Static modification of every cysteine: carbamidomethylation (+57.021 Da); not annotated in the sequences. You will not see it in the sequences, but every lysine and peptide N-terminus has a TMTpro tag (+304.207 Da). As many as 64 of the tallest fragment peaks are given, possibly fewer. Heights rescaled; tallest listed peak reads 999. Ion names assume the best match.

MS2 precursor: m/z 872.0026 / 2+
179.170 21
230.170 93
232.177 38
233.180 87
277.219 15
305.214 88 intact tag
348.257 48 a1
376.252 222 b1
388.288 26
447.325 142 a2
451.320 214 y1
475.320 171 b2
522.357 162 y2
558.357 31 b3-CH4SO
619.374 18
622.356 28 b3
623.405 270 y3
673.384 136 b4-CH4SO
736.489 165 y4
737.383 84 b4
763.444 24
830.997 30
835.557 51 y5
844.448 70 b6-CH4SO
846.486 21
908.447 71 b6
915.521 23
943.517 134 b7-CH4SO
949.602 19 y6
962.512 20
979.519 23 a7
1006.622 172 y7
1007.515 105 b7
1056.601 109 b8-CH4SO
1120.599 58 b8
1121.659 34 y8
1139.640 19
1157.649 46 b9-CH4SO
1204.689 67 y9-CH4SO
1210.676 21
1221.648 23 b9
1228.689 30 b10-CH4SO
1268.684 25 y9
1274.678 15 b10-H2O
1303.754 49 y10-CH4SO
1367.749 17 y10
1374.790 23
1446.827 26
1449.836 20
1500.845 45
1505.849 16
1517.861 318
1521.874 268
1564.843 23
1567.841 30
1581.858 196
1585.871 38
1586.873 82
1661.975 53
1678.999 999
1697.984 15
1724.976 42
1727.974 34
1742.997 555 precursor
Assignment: AVM[Oxidation]DGNVITAK
Conf.: 99%
Modified residues: oxidation on M3
Calculated mass: 1741.9894 Da
Error: +0.7 ppm
Bonds covered: 10 of 10
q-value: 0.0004
Precursor neutral mass: 1741.991 Da

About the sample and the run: Material from Python bivittatus was analysed. Recorded for this sample: material: heart ventricle tissue; mixed: pooled feeding timepoints (TMT multiplex). Peptides were produced with trypsin as the protease. Instrument = Q Exactive HF-X. Multiply charged fragments may be listed at their singly charged m/z, since the data were charge-deconvoluted.